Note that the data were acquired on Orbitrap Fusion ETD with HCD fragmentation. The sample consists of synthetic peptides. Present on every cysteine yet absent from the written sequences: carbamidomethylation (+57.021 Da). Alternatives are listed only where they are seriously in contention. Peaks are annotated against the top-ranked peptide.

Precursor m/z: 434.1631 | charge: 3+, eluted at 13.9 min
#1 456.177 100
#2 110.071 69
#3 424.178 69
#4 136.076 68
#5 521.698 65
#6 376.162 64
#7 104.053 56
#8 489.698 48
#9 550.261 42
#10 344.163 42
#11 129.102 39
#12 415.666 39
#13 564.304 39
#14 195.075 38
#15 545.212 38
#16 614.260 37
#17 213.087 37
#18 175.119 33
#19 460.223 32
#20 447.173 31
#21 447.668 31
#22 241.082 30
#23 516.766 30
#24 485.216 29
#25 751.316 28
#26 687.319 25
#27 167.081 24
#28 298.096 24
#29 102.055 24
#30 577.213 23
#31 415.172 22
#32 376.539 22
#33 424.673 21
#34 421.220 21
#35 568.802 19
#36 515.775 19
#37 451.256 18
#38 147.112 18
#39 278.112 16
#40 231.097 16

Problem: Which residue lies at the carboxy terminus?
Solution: Arginine, i.e. R.

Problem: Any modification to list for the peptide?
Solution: Yes, specifically oxidation on M8.

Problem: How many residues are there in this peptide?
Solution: 9 residues long.

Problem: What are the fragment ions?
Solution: 175.119 -> y1 | 485.216 -> y3 | 614.260 -> y4 | 751.316 -> y5 | 376.162 -> y5^2 | 456.177 -> y6^2 | 421.220 -> y3-CH4SO | 550.261 -> y4-CH4SO | 687.319 -> y5-CH4SO | 344.163 -> y5-CH4SO^2 | 424.178 -> y6-CH4SO^2 | 447.173 -> y6-H2O^2 | 447.668 -> y6-NH3^2 | 577.213 -> y8-H2O^2 | 102.055 -> a1 | 298.096 -> internal CH | 104.053 -> Imm-M | 110.071 -> Imm-H | 136.076 -> Imm-Y | 424.673 -> y6-CH4SO^2 M+1

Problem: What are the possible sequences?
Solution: EMECHEYM[+15.9949]R
P(correct): 98%
Next best: n/a